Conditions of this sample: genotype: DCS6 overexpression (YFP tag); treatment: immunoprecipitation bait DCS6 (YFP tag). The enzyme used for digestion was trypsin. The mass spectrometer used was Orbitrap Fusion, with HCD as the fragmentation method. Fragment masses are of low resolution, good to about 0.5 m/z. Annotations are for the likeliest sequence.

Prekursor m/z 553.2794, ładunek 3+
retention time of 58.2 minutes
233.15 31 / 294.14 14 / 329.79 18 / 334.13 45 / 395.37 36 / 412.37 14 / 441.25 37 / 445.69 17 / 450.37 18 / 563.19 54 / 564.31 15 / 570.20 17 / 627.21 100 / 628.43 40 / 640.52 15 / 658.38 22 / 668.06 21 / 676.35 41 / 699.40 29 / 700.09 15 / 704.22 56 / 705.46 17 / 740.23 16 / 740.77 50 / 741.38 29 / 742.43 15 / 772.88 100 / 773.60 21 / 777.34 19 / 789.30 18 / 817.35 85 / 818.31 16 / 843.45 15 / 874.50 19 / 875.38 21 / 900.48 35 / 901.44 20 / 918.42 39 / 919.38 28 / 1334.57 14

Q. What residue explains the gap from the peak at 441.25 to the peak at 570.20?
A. Taking the difference yields 128.95, in agreement with glutamate (E), residue mass 129.04.

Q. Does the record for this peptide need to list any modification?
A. Yes - oxidation on M13.

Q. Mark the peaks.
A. 294.14 (y2), 441.25 (y3), 570.20 (y4), 627.21 (y5), 740.23 (y6), 699.40 (y12++), 772.88 (y13++), 704.22 (b6), 817.35 (b7), 918.42 (b8), 412.37 (y7-H2O++), 233.15 (a2), 818.31 (b7 isotope), 919.38 (b8 isotope)

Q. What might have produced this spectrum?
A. IFDRDGLTLGEFM(ox)K [0.99]